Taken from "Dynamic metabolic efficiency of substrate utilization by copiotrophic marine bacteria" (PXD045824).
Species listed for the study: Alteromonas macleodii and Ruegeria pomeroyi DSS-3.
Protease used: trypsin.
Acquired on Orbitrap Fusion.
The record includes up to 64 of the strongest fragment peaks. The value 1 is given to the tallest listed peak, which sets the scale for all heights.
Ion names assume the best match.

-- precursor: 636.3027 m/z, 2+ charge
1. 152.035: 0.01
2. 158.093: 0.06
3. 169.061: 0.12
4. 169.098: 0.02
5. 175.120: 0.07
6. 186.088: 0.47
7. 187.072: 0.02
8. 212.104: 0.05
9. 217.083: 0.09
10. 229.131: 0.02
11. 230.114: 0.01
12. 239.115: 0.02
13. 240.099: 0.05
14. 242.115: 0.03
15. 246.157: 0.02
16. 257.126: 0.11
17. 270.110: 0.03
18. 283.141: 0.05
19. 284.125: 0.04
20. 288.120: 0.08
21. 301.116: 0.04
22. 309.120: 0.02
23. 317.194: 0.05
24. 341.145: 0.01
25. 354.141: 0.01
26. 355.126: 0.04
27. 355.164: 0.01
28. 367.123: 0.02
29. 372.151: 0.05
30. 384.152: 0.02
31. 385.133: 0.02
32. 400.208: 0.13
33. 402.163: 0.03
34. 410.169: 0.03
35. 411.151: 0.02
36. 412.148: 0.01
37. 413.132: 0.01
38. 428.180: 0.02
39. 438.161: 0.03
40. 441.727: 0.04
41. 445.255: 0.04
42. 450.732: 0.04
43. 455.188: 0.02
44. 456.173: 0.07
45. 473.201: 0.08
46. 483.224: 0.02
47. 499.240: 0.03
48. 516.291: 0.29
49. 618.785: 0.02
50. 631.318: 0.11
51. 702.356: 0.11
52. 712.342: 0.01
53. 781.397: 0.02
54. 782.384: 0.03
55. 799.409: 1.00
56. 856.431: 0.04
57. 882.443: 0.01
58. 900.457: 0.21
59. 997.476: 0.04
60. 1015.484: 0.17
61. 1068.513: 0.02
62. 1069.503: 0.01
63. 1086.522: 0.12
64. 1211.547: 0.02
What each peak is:
m/z 158.093: a2
m/z 169.061: b2-NH3
m/z 169.098: int PA
m/z 175.120: y1
m/z 186.088: b2
m/z 187.072: int AD
m/z 217.083: int DT
m/z 229.131: a3
m/z 239.115: b3-H2O
m/z 240.099: b3-NH3
m/z 246.157: y2
m/z 257.126: b3
m/z 270.110: int ADT-H2O
m/z 284.125: int PAD
m/z 288.120: int ADT
m/z 301.116: int NAD
m/z 317.194: y3
m/z 354.141: b4-H2O
m/z 355.126: b4-NH3
m/z 355.164: int PADA
m/z 372.151: b4
m/z 400.208: y8++
m/z 402.163: int NADT
m/z 441.727: y9-H2O++
m/z 445.255: y4
m/z 450.732: y9++
m/z 455.188: b5-H2O
m/z 456.173: b5-NH3
m/z 473.201: b5
m/z 483.224: int PADAQ
m/z 499.240: y10-H2O++
m/z 516.291: y5
m/z 631.318: y6
m/z 702.356: y7
m/z 781.397: y8-H2O
m/z 782.384: y8-NH3
m/z 799.409: y8
m/z 882.443: y9-H2O
m/z 900.457: y9
m/z 997.476: y10-H2O
m/z 1015.484: y10
m/z 1068.513: y11-H2O
m/z 1069.503: y11-NH3
m/z 1086.522: y11
Ranking:
* ANADTPADAQAAR (99%)
PTMs: none
Error: +0.5 ppm
Intensity explained: 90%
Bonds covered: 11 of 12
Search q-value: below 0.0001
Residues whose order the peaks leave open: A1-N2